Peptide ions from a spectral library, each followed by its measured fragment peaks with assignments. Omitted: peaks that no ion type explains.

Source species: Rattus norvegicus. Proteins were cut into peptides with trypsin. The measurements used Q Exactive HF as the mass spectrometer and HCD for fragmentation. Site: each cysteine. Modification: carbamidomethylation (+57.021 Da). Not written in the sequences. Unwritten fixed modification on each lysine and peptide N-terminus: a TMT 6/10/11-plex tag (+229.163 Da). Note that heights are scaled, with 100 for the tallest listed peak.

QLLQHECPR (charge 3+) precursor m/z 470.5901
101.071:16 immonium Q
102.055:6 immonium E
110.072:100 immonium H
112.087:7 immonium R-NH3
158.093:7 y1-NH3
175.119:29 y1
230.170:22 whole tag
255.146:6 y2-NH3
272.172:7 y2
349.655:10 y5²⁺
358.229:25 b1
432.202:15 y3
443.319:6 a2
464.914:7 parent-NH3³⁺
556.405:3 a3
561.245:28 y4
584.399:26 b3
698.305:24 y5
712.459:15 b4
809.339:6 y6-NH3
826.358:5 y6
Certainty: near certain, 99%

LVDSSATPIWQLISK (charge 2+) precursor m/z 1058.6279
230.170:72 whole tag
343.256:41 b1
376.277:41 y1
442.323:29 b2
463.308:67 y2
557.348:100 b3
576.395:32 y3
644.390:26 b4
689.485:31 y4
731.410:25 b5
802.463:33 b6
817.550:18 y5
885.480:16 b7-H2O
903.503:82 b7
1003.618:39 y6
1050.128:23 parent-NH3²⁺
1113.643:40 b9
1213.740:81 y8
1559.910:53 y12
Certainty: near certain, 99%

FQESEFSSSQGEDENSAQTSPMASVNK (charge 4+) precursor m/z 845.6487
101.072:9 immonium Q
102.056:7 immonium E
120.081:53 immonium F
157.061:5 int SS-H2O
175.072:5 int SS
201.106:11 int PM-CO
216.098:7 int SQ
229.101:12 int PM
230.171:15 whole tag
245.077:6 int ED
300.138:12 int PMA
376.276:37 y1
387.170:7 int SPMA
473.290:5 y2-NH3
488.280:28 y7²⁺
490.320:100 y2
505.298:7 b2
589.389:33 y3
634.343:16 b3
676.421:53 y4
721.374:14 b4
747.458:33 y5
850.416:71 b5
878.496:10 y6
975.551:72 y7
997.484:40 b6
1062.584:15 y8
1066.503:7 b7-H2O
1084.518:26 b7
1153.536:9 b8-H2O
1163.633:13 y9
1171.551:16 b8
1240.575:6 b9-H2O
1258.588:10 b9
1386.642:9 b10
1449.750:5 y12
Certainty: near certain, 99%

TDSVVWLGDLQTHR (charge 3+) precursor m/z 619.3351
101.072:12 immonium Q
110.072:27 immonium H
159.092:100 immonium W
175.120:17 y1
230.171:27 whole tag
312.182:5 y2
413.227:8 y3
446.246:5 b2
533.276:28 b3
541.284:12 y4
632.346:67 b4
654.370:24 y5
703.420:6 a5
731.415:99 b5
769.396:12 y6
809.396:4 y7-NH3
826.416:79 y7
917.496:22 b6
939.503:23 y8
1125.586:16 y9
Certainty: near certain, 99%

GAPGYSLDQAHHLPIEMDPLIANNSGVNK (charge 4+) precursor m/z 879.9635
110.072:41 immonium H
183.149:24 int LP-CO
211.144:22 int LP
230.170:41 whole tag
358.228:11 b2
376.276:50 y1
490.319:100 y2
586.253:18 int PIEMD
589.387:19 y3
639.330:13 b16³⁺
646.411:60 y4
721.359:96 b18³⁺
732.367:36 b12²⁺
753.710:28 b19³⁺
754.042:49 b19³⁺ isotope
788.909:66 b13²⁺
791.403:18 b20³⁺
830.465:12 y6-NH3
847.486:25 y6
875.716:11 parent-NH3⁴⁺
893.975:16 b15²⁺
944.501:18 y7-NH3
958.497:24 b16²⁺
961.527:33 y7
990.512:34 b8
1015.544:24 y8-NH3
1024.019:14 b17²⁺
1032.564:49 y8
1072.529:11 b18-H2O²⁺
1081.534:91 b18²⁺
1186.606:25 b20²⁺
Certainty: near certain, 99%